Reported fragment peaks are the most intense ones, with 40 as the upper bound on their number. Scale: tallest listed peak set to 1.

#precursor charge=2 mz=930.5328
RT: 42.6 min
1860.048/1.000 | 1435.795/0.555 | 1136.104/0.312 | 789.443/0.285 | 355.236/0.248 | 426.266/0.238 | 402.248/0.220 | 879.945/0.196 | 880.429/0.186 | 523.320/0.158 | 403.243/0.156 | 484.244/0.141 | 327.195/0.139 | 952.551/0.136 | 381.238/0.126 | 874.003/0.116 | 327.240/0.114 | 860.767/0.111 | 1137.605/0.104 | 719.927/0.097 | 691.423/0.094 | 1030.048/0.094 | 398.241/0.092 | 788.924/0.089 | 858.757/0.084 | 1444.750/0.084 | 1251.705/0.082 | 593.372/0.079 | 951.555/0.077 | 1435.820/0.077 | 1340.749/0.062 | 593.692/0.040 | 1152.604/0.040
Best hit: LVAAAPSVEAWHLLGVAR
Match probability: 0.90
Formula: C86H138N24O22 | Calculated monoisotopic mass: 1859.0418 Da | Bonds covered: 7 of 17 | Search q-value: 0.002 | Protein's organism: Caulobacter vibrioides | Order not fixed by the main ion series: V2-A3, S7-A10, W11-L14, G15-R18
Fragment annotation: a4 327.240; b4 355.236; y4 402.248; b5 426.266; internal PSVEA 484.244; b6 523.320; b8-H2O 691.423; y15²⁺ 788.924; y17²⁺ 874.003; y8 951.555; precursor 1860.048

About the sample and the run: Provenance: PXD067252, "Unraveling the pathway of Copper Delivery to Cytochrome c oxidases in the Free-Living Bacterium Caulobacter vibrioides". The biological source of the sample is Caulobacter vibrioides NA1000. The sample: strain: NA1000; material: whole cells. Cleavage enzyme: trypsin. Instrument of acquisition: timsTOF Pro.